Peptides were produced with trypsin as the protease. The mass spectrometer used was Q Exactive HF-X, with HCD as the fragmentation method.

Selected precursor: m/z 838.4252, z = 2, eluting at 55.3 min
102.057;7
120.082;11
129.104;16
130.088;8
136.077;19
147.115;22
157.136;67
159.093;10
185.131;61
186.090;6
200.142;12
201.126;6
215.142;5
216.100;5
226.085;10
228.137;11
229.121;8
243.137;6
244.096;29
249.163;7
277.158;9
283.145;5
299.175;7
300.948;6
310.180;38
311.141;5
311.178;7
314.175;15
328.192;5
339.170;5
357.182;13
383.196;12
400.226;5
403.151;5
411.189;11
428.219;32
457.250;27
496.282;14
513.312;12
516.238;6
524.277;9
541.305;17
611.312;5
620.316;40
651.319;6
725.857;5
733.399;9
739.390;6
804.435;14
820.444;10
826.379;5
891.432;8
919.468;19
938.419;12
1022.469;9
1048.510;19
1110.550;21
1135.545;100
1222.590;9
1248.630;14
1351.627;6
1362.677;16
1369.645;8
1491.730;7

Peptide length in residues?
Its length is 14 residues.

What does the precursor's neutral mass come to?
1674.836 Da, where the mass equals 2 times (m/z − 1.00728).

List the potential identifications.
ALENISEDAIYFYK (99%)

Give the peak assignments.
1135.545 is y9, 157.136 is a2, 185.131 is b2, 620.316 is y4, 310.180 is y2, 428.219 is b4, 244.096 is int. EN, 457.250 is y3, 147.115 is y1, 1048.510 is y8, 136.077 is imm(Y), 919.468 is y7, 541.305 is b5, 129.104 is y1-H2O, 1362.677 is y11, 314.175 is b3, 1248.630 is y10, 804.435 is y6, 357.182 is int. LEN, 200.142 is int. NI-CO, 513.312 is a5, 120.082 is imm(F), 411.189 is b4-NH3, 228.137 is int. NI, 226.085 is int. EN-H2O, 524.277 is b5-NH3, 277.158 is int. IY, 733.399 is y5, 130.088 is y1-NH3, 102.057 is imm(E), 1491.730 is y12, 249.163 is int. IY-CO, 243.137 is int. LE, 201.126 is int. IS, 215.142 is int. LE-CO, 403.151 is int. SEDA, 283.145 is int. YF-CO, 311.141 is int. YF, 611.312 is b6-NH3, 339.170 is int. LEN-H2O, 216.100 is int. EN-CO, 400.226 is a4